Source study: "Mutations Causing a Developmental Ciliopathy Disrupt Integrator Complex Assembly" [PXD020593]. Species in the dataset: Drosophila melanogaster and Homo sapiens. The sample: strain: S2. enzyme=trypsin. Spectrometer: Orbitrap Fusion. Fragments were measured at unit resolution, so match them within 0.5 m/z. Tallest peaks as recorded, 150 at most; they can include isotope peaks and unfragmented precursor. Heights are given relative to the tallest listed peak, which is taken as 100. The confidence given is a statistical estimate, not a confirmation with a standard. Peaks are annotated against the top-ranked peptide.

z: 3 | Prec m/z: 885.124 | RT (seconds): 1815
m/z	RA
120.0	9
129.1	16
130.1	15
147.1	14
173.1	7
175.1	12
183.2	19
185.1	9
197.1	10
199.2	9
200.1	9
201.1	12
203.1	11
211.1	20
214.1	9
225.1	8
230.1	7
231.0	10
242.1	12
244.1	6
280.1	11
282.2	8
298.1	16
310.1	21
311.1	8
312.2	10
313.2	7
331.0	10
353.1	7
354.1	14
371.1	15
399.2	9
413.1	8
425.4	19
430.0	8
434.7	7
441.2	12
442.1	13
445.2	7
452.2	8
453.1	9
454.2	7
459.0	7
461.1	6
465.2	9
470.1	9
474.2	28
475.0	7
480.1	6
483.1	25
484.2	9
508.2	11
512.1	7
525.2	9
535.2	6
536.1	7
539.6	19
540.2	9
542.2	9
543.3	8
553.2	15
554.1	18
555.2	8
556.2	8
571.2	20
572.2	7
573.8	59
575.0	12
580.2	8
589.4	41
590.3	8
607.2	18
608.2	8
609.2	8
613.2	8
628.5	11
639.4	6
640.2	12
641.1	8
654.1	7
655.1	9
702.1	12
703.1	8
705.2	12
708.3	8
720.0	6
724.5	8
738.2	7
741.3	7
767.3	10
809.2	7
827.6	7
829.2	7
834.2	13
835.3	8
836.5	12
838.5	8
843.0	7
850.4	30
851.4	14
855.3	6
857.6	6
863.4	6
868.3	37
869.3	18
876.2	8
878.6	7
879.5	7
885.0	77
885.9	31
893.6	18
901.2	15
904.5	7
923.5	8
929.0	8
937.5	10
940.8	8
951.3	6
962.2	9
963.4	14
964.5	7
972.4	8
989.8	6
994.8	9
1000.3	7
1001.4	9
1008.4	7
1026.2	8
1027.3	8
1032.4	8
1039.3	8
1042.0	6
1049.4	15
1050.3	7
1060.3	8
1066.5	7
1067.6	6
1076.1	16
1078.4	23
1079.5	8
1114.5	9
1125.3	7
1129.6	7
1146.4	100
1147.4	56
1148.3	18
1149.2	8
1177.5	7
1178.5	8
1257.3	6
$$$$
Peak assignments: y1 = 147.1, b2 = 242.1, b3 = 371.1, y4 = 445.2, b4-H2O = 452.2, b4-NH3 = 453.1, b4 = 470.1, b5-H2O = 553.2, b5-NH3 = 554.1, b5-NH3 isotope = 555.2, b5 = 571.2, b5 isotope = 572.2, y10++ = 573.8, b11++ = 589.4, y6 = 705.2, b7 = 767.3, y7 = 834.2, y7 isotope = 835.3, b8-H2O = 850.4, b8-H2O isotope = 851.4, b8 = 868.3, b8 isotope = 869.3, y16++ = 893.6, y8 = 962.2, y19++ = 1042.0, y9 = 1049.4, y9 isotope = 1050.3, b10 = 1078.4, b10 isotope = 1079.5, y10 = 1146.4, y10 isotope = 1147.4, b11 = 1177.5
Possible peptides:
#1 QLEVTPVTPIVMAQPSQEMEQAVK [secure, 99%]
Molecular formula: C115H193N29O38S2; Monoisotopic mass: 2652.3503 Da; Intensity explained: 34%; Bond coverage: 15 of 23; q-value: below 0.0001; Observed mass: 2652.350 Da; Stretches of unproven order: Q1-L2, P6-V7, P9-I10, M12-Q14, M19-E20, Q21-V23